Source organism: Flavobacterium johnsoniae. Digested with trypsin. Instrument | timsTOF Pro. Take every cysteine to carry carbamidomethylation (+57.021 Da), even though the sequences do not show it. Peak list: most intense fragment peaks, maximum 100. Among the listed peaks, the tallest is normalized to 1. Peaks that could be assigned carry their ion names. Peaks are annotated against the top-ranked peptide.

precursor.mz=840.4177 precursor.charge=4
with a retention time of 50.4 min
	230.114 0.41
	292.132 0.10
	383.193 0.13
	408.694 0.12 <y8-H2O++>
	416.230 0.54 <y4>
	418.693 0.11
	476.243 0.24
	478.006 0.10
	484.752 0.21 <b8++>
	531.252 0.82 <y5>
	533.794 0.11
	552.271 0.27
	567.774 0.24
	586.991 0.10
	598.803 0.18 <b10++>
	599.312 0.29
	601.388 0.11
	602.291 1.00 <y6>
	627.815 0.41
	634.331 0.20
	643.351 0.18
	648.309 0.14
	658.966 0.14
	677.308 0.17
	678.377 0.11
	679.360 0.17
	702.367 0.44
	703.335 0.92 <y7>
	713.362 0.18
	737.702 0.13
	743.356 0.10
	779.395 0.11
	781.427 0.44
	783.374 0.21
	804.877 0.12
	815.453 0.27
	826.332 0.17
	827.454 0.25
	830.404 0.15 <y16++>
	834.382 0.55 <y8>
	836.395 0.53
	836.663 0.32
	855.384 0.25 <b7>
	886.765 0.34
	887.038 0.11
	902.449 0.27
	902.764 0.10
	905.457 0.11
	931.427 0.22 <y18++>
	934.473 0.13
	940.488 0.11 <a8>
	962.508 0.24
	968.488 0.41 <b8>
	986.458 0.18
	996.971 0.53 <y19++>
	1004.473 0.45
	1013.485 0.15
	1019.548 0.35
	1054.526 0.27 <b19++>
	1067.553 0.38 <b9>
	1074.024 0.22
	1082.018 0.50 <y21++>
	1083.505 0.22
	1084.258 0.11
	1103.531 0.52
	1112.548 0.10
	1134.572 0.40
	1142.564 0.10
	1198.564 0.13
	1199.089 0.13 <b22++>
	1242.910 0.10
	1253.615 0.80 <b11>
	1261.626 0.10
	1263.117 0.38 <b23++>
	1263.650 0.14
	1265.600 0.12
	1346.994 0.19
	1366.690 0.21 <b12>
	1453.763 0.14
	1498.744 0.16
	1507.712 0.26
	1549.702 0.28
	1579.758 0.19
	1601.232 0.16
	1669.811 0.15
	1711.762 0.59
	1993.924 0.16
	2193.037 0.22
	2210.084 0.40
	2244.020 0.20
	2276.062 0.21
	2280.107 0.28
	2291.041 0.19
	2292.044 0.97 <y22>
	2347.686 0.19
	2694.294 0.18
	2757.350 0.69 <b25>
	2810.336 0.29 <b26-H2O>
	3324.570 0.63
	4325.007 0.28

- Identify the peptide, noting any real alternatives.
  VIHDNFEIVEGLMTTVHATTSTQMTADGPSR (90%)